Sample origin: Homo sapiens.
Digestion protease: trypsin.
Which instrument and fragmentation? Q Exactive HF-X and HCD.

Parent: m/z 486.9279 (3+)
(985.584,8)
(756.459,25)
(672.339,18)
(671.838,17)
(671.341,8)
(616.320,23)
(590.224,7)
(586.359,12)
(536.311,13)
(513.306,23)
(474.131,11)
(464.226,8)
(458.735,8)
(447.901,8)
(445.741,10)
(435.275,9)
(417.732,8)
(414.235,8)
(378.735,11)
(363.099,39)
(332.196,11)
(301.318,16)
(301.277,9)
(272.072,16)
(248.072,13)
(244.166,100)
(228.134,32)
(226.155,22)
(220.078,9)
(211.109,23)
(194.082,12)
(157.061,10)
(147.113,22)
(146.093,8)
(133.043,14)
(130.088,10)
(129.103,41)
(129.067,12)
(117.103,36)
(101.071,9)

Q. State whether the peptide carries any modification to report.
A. Yes; carbamidomethylation on C3.

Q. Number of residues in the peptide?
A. Its length is 13 residues.

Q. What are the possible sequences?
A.
1. VQC(cam)SDLGLDKVPK (99%)

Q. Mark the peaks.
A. 147.113 y1 +K; 244.166 y2 +P; 586.359 y5 +DKV; 756.459 y7 +GL; 378.735 y7++; 435.275 y8++ +L; 536.311 y10++ +SD; 616.320 y11++ +C(cam); 228.134 b2 +VQ; 590.224 b5 +C(cam)SD; 129.103 y1-H2O; 130.088 y1-NH3; 226.155 y2-H2O; 671.341 y12-H2O++; 671.838 y12-NH3++; 211.109 b2-NH3; 220.078 int C(cam)S-CO; 248.072 int C(cam)S; 363.099 int C(cam)SD; 414.235 int GLDK; 101.071 Imm-Q; 133.043 Imm-C(cam); 672.339 y12-NH3++ isotope